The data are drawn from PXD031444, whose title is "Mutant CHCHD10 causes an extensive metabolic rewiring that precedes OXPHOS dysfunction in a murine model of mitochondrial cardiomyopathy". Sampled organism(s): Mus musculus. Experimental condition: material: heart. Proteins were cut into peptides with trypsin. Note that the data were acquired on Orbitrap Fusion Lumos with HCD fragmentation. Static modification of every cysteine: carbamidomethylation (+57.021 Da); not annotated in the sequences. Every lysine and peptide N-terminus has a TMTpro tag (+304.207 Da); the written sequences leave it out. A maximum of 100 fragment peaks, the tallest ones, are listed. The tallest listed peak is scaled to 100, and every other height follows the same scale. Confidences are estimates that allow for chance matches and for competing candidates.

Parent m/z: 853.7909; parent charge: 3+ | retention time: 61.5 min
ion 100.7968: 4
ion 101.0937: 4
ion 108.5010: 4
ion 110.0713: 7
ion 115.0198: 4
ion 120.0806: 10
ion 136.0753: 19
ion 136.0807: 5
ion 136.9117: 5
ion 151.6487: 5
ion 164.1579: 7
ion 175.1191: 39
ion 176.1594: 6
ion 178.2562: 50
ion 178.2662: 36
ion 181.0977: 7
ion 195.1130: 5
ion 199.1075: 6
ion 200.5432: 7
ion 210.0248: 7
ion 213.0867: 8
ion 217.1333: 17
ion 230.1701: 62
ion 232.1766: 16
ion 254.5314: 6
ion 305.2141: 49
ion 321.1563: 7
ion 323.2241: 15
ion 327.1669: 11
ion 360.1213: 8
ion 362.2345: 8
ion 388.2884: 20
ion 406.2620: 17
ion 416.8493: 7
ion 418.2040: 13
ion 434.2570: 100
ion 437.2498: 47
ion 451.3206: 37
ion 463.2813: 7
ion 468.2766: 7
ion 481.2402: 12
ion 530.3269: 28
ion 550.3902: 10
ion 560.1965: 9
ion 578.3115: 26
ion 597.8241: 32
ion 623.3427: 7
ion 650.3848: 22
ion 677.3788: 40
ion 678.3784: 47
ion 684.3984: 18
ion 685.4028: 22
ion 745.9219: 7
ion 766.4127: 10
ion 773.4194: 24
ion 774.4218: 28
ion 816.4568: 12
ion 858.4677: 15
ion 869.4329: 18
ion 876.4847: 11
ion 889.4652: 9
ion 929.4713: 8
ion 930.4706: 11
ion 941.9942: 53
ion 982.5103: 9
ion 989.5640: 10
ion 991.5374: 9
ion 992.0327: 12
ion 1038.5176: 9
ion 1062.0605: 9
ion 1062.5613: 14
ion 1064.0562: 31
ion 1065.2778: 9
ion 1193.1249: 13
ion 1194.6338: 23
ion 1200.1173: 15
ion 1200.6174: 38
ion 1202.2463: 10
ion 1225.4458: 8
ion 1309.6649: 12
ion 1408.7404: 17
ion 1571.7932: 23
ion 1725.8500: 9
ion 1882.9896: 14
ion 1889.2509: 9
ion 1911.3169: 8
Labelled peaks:
175.1191 y1 +R
437.2498 y3 +VY
766.4127 y6 +TLD
929.4713 y7 +Y
745.9219 y9^2 +KE
991.5374 y13^2
362.2345 b1 +G
463.2813 b2 +T
578.3115 b3 +D
869.4329 b5 +YQ
982.5103 b6 +L
1062.0605 b13^2
1193.1249 b15^2 +VY
321.1563 y2-NH3
136.0753 Y immonium
305.2141 intact tag
992.0327 y13^2 13C
1062.5613 b13^2 13C
Putative peptide: GTDYQLSKEYTLDVYR
ID confidence: very high, 99%
Mods: only the fixed ones
Molecular formula: C103[13C]14H181N23[15N]4O36
Calculated monoisotopic mass: 2558.3514 Da
Backbone bonds with an ion: 10 of 15
Organism: Mus musculus
Precursor neutral mass: 2558.351 Da
Residues the ladder does not order: Y4-Q5, K8-E9, T11-D13, V14-Y15
Further peaks fit a co-eluting peptide: EPFPTIYVDSQKENER (3+, m/z 854.12): y3 418.2040, b3 678.3784, b6 989.5640, y7 1194.6338, y8 1309.6649, y9 1408.7404, y10 1571.7932, y13 1882.9896